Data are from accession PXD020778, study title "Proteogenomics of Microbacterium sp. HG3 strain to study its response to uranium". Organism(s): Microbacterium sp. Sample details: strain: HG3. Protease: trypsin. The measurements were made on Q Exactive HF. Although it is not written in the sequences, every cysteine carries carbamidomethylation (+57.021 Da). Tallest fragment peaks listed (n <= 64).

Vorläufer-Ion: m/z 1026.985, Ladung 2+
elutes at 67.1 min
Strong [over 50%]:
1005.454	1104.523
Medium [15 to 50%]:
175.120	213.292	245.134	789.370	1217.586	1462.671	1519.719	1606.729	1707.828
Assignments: 175.120 (y1), 245.134 (b2), 789.370 (y7), 1005.454 (y9), 1104.523 (y10), 1217.586 (y11), 1462.671 (y14), 1519.719 (y15), 1606.729 (y16)
Leading candidate: IMTTSGGGMLVTDDAEIADR (90%)
Modified residues: none | Calculated monoisotopic mass: 2051.9504 Da | Matched intensity: 89% | Cleavages seen: 9 of 19 | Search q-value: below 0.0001